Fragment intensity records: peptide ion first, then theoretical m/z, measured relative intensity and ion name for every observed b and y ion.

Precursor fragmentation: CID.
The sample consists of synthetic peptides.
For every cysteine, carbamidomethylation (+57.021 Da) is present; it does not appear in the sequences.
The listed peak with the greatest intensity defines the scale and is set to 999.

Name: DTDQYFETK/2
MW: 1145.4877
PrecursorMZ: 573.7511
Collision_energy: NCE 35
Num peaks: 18
217.082 225 b2
248.160 242 y2
332.109 96 b3
344.171 3 y5++
377.203 335 y3
408.200 30 y6++
460.167 240 b4
465.714 162 y7++
516.238 105 y8++
524.271 639 y4
623.231 325 b5
687.335 732 y5
770.299 276 b6
815.393 310 y6
899.342 267 b7
930.420 999 y7
1000.389 145 b8
1031.468 1 y8

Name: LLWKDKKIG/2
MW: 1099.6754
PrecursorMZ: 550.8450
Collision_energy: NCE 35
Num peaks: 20
189.123 53 y2
223.160 5 y4++
227.175 85 b2
271.178 2 b4++
317.218 75 y3
328.692 4 b5++
344.721 4 y6++
413.255 30 b3
437.761 512 y7++
445.313 228 y4
456.787 237 b7++
494.303 195 y8++
513.329 999 b8++
560.340 54 y5
656.377 185 b5
688.435 148 y6
784.472 82 b6
874.515 200 y7
912.567 122 b7
987.599 4 y8

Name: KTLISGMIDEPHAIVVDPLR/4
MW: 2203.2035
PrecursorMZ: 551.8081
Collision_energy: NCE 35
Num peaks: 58
172.121 2 b3++
175.119 10 y1
193.132 43 y3++
228.663 10 b4++
230.150 6 b2
250.645 58 y4++
272.179 10 b5++
288.203 19 y2
300.179 90 y5++
300.689 90 b6++
340.538 5 y9+++
343.234 17 b3
349.713 15 y6++
366.210 83 b7++
385.256 319 y3
406.255 20 y7++
422.752 230 b8++
441.564 16 b12+++
454.245 54 y12+++
456.318 100 b4
465.243 27 b13+++
480.265 85 b9++
491.940 514 y13+++
500.283 324 y4
502.938 32 b14+++
510.303 24 y9++
535.620 200 y14+++
535.961 200 b15+++
543.350 261 b5
558.830 48 y10++
583.638 130 y16+++
593.313 34 b11++
599.351 132 y5
600.372 200 b6
607.326 71 b17+++
621.333 24 y17+++
623.351 132 y11++
659.028 41 y18+++
661.842 15 b12++
680.865 999 y12++
697.361 89 b13++
698.420 70 y6
731.412 498 b7
737.407 654 y13++
753.903 284 b14++
803.437 788 b15++
811.504 29 y7
831.438 17 y15++
844.496 53 b8
852.971 95 b16++
874.954 14 y16++
882.541 20 y8
931.496 2 y17++
959.523 9 b9
988.038 3 y18++
1015.553 1 b19++
1019.600 1 y9
1088.566 3 b10

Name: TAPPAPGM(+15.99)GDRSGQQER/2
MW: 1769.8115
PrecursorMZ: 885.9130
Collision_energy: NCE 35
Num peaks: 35
304.162 4 y2
367.198 8 b4
432.220 13 y3
438.235 28 b5
488.234 2 y8++
535.287 1 b6
560.279 16 y4
590.262 7 y10++
592.309 13 b7
617.300 102 y5
667.299 106 y12++
670.307 16 b14++
702.818 12 y13++
704.332 233 y6
734.336 25 b15++
739.344 563 b8
751.344 117 y14++
796.366 13 b9
798.857 7 b16++
799.871 803 y15++
835.389 66 y16++
860.433 999 y7
911.393 154 b10
975.460 14 y8
1032.482 26 y9
1067.494 45 b11
1154.526 20 b12
1211.547 27 b13
1236.539 4 y11
1333.591 16 y12
1339.606 15 b14
1467.665 2 b15
1501.681 17 y14
1596.707 145 b16
1598.734 3 y15

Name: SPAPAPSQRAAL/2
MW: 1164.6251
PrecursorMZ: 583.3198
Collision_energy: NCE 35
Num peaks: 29
185.092 59 b2
203.139 5 y2
256.129 201 b3
274.176 2 y3
323.188 4 y6++
353.182 25 b4
371.714 324 y7++
407.233 71 y8++
424.219 185 b5
430.277 45 y4
446.735 31 b9++
455.759 999 y9++
482.254 80 b10++
491.277 680 y10++
517.773 271 b11++
521.272 9 b6
539.804 84 y11++
558.336 24 y5
608.304 4 b7
645.368 33 y6
736.362 18 b8
742.421 747 y7
813.458 84 y8
892.464 14 b9
910.510 556 y9
963.501 10 b10
981.548 96 y10
1034.538 7 b11
1078.600 1 y11

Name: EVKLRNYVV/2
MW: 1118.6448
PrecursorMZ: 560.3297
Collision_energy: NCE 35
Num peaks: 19
217.155 4 y2
229.118 8 b2
357.213 4 b3
370.724 2 b6++
380.218 4 y3
382.227 1 y6++
446.274 62 y7++
452.256 160 b7++
494.261 9 y4
495.808 76 y8++
501.790 999 b8++
626.398 3 b5
650.362 11 y5
740.441 6 b6
763.446 23 y6
891.541 12 y7
903.505 14 b7
990.609 1 y8
1002.573 86 b8

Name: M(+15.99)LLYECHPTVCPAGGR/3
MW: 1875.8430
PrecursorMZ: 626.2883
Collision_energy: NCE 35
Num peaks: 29
180.603 1 y4++
229.130 22 y5++
232.140 7 y2
261.127 554 b2
289.162 17 y3
309.145 34 y6++
360.199 23 y4
374.211 999 b3
409.203 7 y8++
457.252 607 y5
457.729 607 y9++
482.207 57 b7++
526.259 160 y10++
537.274 120 b4
581.257 210 b9++
606.274 835 y11++
617.282 255 y6
630.791 2 b10++
666.317 98 b5
670.795 898 y12++
716.351 75 y7
817.398 41 y8
823.362 9 b14++
851.873 4 b15++
914.451 327 y9
963.406 103 b7
1051.510 14 y10
1161.507 17 b9
1260.575 11 b10

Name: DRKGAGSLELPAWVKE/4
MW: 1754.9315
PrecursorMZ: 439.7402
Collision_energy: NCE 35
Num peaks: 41
134.082 1 b3+++
136.571 3 b2++
138.581 2 y2++
148.060 19 y1
153.089 1 b4+++
188.116 3 y3++
200.619 2 b3++
229.130 18 b4++
262.480 3 b8+++
264.648 3 b5++
276.155 25 y2
281.155 85 y4++
293.159 7 b6++
316.674 1 y5++
336.675 4 b7++
343.189 19 b10+++
375.540 362 b11+++
393.217 32 b8++
399.219 31 b12+++
457.738 402 b9++
486.263 3 y8++
494.268 15 b14+++
495.608 7 y14+++
528.289 42 b5
536.967 999 b15+++
542.805 12 y9++
547.642 5 y15+++
561.303 235 y4
585.310 32 b6
586.322 29 y10++
598.325 208 b12++
632.340 127 y5
650.351 6 y12++
672.342 2 b7
691.365 33 b13++
729.393 107 y6
740.899 77 b14++
742.909 1 y14++
785.426 3 b8
842.477 1 y7
914.469 1 b9